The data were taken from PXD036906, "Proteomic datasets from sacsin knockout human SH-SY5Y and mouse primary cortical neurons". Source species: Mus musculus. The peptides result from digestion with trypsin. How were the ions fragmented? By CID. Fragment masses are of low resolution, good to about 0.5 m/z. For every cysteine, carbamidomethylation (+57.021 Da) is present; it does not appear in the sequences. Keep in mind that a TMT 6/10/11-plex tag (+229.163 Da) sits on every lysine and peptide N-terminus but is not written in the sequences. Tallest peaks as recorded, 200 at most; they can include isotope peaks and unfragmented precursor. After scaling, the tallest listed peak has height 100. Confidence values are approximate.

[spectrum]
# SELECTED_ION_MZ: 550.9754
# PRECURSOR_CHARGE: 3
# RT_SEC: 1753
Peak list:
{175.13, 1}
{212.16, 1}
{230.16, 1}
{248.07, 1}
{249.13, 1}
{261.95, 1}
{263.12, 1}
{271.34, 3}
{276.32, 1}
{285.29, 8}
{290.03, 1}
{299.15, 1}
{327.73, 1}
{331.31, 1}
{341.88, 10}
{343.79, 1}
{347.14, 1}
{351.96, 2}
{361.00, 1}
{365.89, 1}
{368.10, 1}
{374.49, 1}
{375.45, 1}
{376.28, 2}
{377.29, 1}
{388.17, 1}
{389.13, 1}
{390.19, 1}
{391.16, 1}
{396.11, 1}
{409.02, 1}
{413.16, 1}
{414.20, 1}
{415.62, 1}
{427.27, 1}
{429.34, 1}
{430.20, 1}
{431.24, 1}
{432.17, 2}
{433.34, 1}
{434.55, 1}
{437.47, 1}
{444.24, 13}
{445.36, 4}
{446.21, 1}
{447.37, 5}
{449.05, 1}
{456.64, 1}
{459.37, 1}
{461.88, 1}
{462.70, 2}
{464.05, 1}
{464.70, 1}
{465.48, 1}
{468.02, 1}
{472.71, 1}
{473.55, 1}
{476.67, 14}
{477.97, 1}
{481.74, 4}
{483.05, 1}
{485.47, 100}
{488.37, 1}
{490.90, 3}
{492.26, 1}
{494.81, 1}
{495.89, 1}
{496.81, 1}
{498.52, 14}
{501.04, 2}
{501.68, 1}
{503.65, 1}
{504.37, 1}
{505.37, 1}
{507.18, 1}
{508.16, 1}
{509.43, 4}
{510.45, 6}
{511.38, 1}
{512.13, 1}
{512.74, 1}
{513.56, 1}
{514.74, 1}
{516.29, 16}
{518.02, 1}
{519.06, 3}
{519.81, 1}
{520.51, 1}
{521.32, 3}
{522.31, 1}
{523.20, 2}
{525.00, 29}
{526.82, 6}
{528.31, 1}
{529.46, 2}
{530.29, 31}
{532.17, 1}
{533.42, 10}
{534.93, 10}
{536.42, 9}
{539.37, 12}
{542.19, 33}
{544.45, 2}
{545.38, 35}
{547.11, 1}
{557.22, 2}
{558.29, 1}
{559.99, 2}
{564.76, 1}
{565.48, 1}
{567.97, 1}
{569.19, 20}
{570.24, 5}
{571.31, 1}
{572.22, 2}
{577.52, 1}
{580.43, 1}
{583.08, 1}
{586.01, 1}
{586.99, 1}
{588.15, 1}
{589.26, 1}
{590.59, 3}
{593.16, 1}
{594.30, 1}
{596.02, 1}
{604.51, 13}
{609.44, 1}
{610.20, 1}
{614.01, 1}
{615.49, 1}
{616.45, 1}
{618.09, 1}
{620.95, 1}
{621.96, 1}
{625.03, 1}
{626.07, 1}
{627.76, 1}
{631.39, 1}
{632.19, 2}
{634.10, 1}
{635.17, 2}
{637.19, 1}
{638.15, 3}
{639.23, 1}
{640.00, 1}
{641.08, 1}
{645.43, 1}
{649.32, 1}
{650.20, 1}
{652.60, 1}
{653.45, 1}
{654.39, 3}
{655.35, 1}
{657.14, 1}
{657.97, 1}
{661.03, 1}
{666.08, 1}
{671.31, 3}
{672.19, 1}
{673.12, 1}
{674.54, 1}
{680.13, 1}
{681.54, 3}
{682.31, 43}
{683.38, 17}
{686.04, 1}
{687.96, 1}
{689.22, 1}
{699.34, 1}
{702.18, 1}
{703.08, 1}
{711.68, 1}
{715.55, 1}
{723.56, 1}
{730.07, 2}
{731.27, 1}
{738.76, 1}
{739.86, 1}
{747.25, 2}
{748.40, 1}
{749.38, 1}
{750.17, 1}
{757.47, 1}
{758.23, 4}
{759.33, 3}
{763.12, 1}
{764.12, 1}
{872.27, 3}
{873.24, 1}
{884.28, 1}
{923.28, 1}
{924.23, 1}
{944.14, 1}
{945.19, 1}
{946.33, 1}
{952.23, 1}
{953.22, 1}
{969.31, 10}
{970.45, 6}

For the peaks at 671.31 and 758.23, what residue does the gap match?
The distance between the peaks is 86.92, which fits the residue mass of serine (S), 87.03.

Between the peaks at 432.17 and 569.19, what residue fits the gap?
Delta = 137.02; match: histidine (H) (residue mass 137.06).

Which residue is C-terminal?
R, that is, arginine.

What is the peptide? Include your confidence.
TTHLPNSNLPATR - 0.99

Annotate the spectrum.
485.47 -> y9++, 682.31 -> b4+, 542.19 -> y10++, 569.19 -> b3+, 683.38 -> b4+ 13C, 476.67 -> y9-NH3++ or y9-H2O++, 444.24 -> y4+, 604.51 -> b9++, 969.31 -> y9+, 341.88 -> b4++, 285.29 -> b3++, 970.45 -> y9+ 13C, 570.24 -> b3+ 13C, 447.37 -> b6++, 445.36 -> y4+ 13C, 758.23 -> y7+, 481.74 -> b7-H2O++, 671.31 -> y6+, 490.90 -> b7++, 872.27 -> y8+, 432.17 -> b2+, 557.22 -> y5+, 672.19 -> y6+ 13C, 873.24 -> y8+ 13C

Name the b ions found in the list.
b2, b3, b4, b6, b7 and b9.

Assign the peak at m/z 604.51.
The peak at m/z 604.51 is the ion b9++, which here means the first 9 residues (TTHLPNSNL), charge 2+.